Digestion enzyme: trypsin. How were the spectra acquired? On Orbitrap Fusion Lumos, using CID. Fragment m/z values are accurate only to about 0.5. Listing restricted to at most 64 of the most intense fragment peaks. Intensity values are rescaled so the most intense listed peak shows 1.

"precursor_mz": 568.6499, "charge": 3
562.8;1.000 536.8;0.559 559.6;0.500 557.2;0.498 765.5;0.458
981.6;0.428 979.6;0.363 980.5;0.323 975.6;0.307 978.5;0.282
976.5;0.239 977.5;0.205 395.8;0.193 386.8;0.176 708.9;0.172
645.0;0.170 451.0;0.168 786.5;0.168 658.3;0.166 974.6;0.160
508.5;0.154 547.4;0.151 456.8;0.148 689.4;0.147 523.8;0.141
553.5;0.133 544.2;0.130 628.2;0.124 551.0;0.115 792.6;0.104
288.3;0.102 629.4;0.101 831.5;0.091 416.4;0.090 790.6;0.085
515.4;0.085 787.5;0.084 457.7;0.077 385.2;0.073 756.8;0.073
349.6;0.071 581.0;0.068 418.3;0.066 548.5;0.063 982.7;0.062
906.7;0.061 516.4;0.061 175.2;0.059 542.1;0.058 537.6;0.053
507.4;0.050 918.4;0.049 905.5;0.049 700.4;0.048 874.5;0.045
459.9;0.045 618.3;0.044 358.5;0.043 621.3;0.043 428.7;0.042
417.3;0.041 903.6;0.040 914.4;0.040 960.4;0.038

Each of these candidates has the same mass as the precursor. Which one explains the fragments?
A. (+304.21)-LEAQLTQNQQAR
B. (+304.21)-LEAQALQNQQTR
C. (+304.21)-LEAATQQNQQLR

C - (+304.21)-LEAATQQNQQLR.

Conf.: firm
Fragment assignments: y1 (175.2) | y2 (288.3) | y3 (416.4) | y5 (658.3) | y6 (786.5) | y7 (914.4) | y8 2+ (508.5) | b1 (418.3) | b2 (547.4) | b3 (618.3) | b4 (689.4) | b5 (790.6) | b6 (918.4) | b6 2+ (459.9) | b7 2+ (523.8) | b8 2+ (581.0) | b9 2+ (645.0) | b10 2+ (708.9) | b11 2+ (765.5) | b6-H2O 2+ (451.0) | y4 or y9 2+ (544.2) | parent-H2O 3+ (562.8) | b2 M+1 (548.5) | y6 M+1 (787.5)